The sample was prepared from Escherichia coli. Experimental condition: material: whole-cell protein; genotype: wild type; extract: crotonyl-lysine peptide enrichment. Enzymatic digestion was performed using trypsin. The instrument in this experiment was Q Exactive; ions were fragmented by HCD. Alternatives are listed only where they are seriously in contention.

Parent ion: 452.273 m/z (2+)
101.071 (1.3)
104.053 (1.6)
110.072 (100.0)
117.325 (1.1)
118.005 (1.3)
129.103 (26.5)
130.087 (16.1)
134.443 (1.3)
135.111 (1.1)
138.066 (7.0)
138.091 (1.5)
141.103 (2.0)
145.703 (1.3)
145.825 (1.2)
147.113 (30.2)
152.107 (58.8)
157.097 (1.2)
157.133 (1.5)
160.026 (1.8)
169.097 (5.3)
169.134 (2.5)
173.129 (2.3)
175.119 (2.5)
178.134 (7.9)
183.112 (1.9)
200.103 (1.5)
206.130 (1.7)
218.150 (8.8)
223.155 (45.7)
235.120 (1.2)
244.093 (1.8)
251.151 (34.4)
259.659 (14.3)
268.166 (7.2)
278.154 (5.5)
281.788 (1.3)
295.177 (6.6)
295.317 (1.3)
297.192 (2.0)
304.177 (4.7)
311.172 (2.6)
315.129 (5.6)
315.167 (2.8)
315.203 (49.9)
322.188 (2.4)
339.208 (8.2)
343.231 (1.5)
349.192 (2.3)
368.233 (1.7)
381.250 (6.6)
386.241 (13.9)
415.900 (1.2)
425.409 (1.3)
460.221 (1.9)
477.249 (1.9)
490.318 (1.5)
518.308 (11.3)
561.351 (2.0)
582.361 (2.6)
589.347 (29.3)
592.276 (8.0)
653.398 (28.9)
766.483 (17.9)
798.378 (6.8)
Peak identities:
ion	m/z
imm H	110.072
y1-H2O	129.103
y1-NH3	130.087
AP-CO internal	141.103
y1	147.113
AP internal	169.097
y2	218.150
a2	223.155
b2	251.151
b4 2+	259.659
AK(cr) internal	268.166
b5 2+	295.177
y3-H2O	297.192
b3-H2O	304.177
y3	315.203
b3	322.188
LAK(cr) internal	381.250
y4	386.241
b4	518.308
a5	561.351
y5	582.361
b5	589.347
y6	653.398
y7	766.483
Interpretation: HLAK(cr)APAK, probability 99%
Modified residues: crotonylation on K4; Chemical formula: C42H70N12O10; Calculated monoisotopic mass: 902.5338 Da; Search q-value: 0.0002; From protein: Dihydrolipoyllysine-residue succinyltransferase component of 2-oxoglutarate dehydrogenase complex (sucB, P0AFG7); Residues: 149-156; Species: Escherichia coli; Measured neutral mass: 902.531 Da; Order not fixed by the main ion series: none